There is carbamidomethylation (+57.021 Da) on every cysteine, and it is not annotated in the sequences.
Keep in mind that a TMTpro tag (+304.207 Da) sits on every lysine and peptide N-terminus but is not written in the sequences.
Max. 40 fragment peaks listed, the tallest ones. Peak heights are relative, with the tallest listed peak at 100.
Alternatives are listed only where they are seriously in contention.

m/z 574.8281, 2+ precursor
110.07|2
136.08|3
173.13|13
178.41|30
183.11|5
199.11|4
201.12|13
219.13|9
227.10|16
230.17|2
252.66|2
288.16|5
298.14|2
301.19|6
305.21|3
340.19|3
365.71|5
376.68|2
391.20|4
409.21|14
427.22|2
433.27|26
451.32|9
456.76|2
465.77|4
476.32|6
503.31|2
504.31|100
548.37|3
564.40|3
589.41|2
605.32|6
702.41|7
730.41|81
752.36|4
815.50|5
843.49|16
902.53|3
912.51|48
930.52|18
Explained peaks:
219.13,y_2 +LS
433.27,b_1 +Q
504.31,b_2 +A
730.41,b_4 +PE
843.49,b_5 +L
930.52,b_6 +S
201.12,y_2-H2O
288.16,y_3-H2O
912.51,b_6-H2O
476.32,a_2
702.41,a_4
815.50,a_5
902.53,a_6
199.11,PE-CO internal
227.10,PE internal
298.14,APE internal
340.19,PEL internal
427.22,PELS internal
305.21,tag ion
Peptide: QAPELSLS, probability 0.99
Modified residues: only the fixed ones
Chemical formula: C44[13C]7H86N10[15N]2O17
Theoretical neutral mass: 1147.6409 Da
Mass error: +0.6 ppm
Share of listed intensity explained: 75%
Protein: DNA fragmentation factor subunit alpha (DFFA, O00273)
Location: 249-256
Taxon: Homo sapiens
Termini: one end was not made by the enzyme

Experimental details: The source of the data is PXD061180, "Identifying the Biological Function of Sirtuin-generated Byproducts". Organism: Homo sapiens. Conditions of this sample: strain: HCT116; material: cell lysate; extract: soluble fraction after 48-58 °C heat gradient; multiplexed treatments: water control, O-acetyl-ADP-ribose, ADP-ribose, nicotinamide, NAD, AMP (1 mM each). Enzymatic digestion was performed using trypsin. Peptides were fragmented with HCD and the spectra were recorded on Orbitrap Fusion Lumos.